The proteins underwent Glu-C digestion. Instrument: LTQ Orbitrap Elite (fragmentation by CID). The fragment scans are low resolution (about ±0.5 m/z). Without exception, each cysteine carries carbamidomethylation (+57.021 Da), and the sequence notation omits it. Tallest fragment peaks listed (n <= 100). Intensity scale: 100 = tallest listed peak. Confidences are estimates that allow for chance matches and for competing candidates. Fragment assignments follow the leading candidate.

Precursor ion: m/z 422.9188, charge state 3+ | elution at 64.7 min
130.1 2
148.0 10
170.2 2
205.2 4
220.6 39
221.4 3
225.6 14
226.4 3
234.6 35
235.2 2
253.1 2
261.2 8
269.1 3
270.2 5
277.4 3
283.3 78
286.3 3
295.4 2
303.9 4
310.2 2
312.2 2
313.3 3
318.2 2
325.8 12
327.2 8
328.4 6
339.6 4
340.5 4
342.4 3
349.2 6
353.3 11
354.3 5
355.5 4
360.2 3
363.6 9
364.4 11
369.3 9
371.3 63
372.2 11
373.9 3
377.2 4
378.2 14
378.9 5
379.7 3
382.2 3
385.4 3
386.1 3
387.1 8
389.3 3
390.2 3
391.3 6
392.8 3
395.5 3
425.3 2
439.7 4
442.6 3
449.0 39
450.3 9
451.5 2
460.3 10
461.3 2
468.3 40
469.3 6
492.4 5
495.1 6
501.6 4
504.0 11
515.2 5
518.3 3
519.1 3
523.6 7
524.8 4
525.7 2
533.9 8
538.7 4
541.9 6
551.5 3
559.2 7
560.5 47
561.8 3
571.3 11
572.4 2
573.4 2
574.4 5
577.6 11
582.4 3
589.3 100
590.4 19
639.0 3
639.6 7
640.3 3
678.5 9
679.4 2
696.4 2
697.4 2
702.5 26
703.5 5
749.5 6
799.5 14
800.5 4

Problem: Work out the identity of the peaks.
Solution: y(1) +E 148.0, y(2) +L 261.2, y(4) +KA 460.3, y(5) +E 589.3, y(6) +I 702.5, y(7) +P 799.5, y(8) 2+ +P 449.0, b(2) +RL 270.2, b(3) +T 371.3, b(4) 2+ +P 234.6, b(5) 2+ +P 283.3, b(6) +I 678.5, b(9) 2+ +EKA 504.0, b(10) 2+ +L 560.5, y(5)-H2O 571.3, b(3)-H2O 353.3, b(4)-H2O 450.3, b(4) or b(8) 2+ 468.3, b(3) isotope 372.2, b(4)-H2O isotope 451.5, y(4) isotope 461.3, y(5)-H2O isotope 572.4, y(5) isotope 590.4, b(6) isotope 679.4, y(6) isotope 703.5, y(7) isotope 800.5

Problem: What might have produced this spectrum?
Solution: RLTPPIEKALE
Probability correct: 99%

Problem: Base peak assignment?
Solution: The peak at m/z 589.3 comes from y(5), that is, the last 5 residues (EKALE), charge 1+.

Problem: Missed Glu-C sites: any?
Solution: 1 left uncut: after E7.